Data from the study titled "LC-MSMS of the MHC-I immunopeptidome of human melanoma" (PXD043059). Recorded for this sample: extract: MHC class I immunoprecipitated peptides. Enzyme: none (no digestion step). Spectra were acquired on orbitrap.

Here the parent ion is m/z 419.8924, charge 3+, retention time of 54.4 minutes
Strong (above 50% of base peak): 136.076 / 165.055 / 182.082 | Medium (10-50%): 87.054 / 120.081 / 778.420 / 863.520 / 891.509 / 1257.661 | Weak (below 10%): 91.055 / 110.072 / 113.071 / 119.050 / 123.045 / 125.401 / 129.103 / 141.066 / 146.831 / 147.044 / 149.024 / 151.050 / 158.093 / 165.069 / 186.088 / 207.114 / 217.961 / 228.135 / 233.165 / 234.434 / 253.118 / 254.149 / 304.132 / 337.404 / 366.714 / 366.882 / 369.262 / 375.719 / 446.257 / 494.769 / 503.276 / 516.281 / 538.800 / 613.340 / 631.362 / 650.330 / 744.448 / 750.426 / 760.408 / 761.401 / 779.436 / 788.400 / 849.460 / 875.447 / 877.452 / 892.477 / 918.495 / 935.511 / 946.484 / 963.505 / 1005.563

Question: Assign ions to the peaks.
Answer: 87.05 -> imm. N | 120.08 -> imm. F | 136.08 -> imm. Y | 158.09 -> internal NA-28 | 182.08 -> y1 | 186.09 -> internal NA | 228.14 -> internal LN | 253.12 -> y2 | 446.26 -> b8^2 | 494.77 -> b9-17^2 | 503.28 -> b9^2 | 538.80 -> b10^2 | 613.34 -> b6-18 | 631.36 -> b6 | 750.43 -> a7 | 760.41 -> b7-18 | 761.40 -> b7-17 | 778.42 -> b7 | 891.51 -> b8 | 1005.56 -> b9 | 1257.66 -> precursor

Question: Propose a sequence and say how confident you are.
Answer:
- KTRGTSFLNAY [high]

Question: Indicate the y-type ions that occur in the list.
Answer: y1 and y2.

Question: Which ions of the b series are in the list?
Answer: b6, b7, b8, b9 and b10.

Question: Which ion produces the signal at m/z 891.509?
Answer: Ion: b8. m/z: 891.509. Corresponds to the first 8 residues (KTRGTSFL), charge 1+.

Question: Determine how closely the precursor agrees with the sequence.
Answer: The theoretical value, m/z 419.8911, yields a relative error of +3.2 ppm.